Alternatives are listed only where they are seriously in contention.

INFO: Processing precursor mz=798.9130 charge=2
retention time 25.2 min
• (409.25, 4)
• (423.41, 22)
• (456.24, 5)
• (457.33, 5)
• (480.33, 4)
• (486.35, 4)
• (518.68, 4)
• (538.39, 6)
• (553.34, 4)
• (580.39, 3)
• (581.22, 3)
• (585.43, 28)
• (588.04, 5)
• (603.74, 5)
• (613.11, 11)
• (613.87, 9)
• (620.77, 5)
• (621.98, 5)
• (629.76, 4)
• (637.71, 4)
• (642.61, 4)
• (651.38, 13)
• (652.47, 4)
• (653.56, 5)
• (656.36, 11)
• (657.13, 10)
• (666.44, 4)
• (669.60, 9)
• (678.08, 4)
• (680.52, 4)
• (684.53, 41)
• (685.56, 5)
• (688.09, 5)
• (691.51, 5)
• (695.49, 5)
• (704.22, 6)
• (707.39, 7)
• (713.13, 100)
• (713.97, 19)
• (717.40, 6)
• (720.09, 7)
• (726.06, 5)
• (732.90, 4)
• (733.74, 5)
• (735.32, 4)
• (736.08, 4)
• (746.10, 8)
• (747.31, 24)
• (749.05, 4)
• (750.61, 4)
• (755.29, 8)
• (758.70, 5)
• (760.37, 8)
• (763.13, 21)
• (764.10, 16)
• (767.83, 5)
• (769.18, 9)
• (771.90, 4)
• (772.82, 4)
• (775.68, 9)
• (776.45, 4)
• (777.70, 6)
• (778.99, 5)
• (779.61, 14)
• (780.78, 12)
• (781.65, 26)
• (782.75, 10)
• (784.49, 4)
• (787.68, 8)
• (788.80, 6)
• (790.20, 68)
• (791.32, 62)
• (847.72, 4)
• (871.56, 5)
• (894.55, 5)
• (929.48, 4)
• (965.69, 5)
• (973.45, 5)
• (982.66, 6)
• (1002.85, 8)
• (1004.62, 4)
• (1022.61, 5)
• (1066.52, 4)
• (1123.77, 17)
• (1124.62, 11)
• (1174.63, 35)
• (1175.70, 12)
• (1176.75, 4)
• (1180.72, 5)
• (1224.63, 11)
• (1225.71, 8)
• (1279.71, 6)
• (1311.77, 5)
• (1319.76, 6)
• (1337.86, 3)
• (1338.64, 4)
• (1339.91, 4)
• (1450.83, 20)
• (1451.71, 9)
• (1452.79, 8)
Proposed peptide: GDISTTQDKLDYIK [0.99]
PTMs: none
Formula: C69H113N17O26
Theoretical neutral mass: 1595.8043 Da
Cleavages seen: 12 of 13
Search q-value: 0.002
Annotation: 423.41 is y3; 456.24 is b5-H2O; 538.39 is y4; 613.11 is y10^2+; 651.38 is y5; 652.47 is y5 isotope; 656.36 is y11^2+; 669.60 is b12^2+; 713.13 is y12^2+; 779.61 is y6; 790.20 is precursor-H2O^2+; 894.55 is y7; 929.48 is b9-NH3; 1004.62 is y8-H2O; 1022.61 is y8; 1123.77 is y9; 1124.62 is y9 isotope; 1174.63 is b11; 1175.70 is b11 isotope; 1224.63 is y10; 1225.71 is y10 isotope; 1311.77 is y11; 1319.76 is b12-H2O; 1337.86 is b12; 1450.83 is b13; 1451.71 is b13 isotope

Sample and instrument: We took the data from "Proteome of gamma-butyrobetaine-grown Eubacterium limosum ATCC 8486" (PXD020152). Sample origin: Eubacterium limosum. The sample: strain: ATCC 8486; genome: CP019962.1; material: cells; treatment: gamma-butyrobetaine as growth substrate; dose: 50 mM; medium: defined anaerobic low salt medium. The peptides result from digestion with trypsin. Data were collected on Orbitrap Fusion. MS2 resolution: low (0.5 m/z tolerance).